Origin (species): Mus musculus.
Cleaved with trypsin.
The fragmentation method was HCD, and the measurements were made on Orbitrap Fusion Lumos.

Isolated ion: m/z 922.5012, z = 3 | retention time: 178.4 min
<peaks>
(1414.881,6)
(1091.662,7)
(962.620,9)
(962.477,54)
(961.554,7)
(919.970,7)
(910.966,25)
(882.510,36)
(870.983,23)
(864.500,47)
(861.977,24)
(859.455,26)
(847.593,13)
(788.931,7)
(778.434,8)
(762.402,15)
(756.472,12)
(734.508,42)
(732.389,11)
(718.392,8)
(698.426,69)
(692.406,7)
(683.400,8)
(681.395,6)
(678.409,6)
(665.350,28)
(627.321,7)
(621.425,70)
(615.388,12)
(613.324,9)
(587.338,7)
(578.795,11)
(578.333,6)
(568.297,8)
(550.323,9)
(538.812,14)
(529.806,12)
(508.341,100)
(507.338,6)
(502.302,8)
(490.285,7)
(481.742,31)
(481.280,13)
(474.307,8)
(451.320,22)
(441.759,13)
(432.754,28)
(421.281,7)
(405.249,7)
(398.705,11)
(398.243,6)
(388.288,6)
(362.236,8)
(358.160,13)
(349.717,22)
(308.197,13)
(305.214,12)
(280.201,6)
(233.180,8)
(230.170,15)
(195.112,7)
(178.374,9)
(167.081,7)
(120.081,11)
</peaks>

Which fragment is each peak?
PP internal (195.11); intact tag (305.21); b3²⁺ (308.20); b4-H3PO4²⁺ (349.72); LED internal (358.16); b1 (362.24); b5-H3PO4²⁺ (398.24); b4²⁺ (398.71); PPPI internal (405.25); PPIL internal (421.28); y1 (451.32); b6-H3PO4²⁺ (481.74); PPPPI internal (502.30); y2 (508.34); PPILE internal (550.32); PILED internal (568.30); b8-H3PO4²⁺ (578.80); b3 (615.39); y3 (621.43); b9-H3PO4²⁺ (627.32); PPILED internal (665.35); b4-H3PO4 (698.43); b11-H3PO4²⁺ (732.39); y4 (734.51); y11²⁺ (756.47); b12-H3PO4²⁺ (788.93); y5 (847.59); b14-H3PO4²⁺ (910.97); b6-H3PO4 (962.48); y6 (962.62); y7 (1091.66); y10 (1414.88)

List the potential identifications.
(tmtpro)-GPRT(ph)PS(ph)PPPPILEDIILGK(tmtpro)
Confidence in the match: 99%

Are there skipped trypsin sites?
1, located after R3.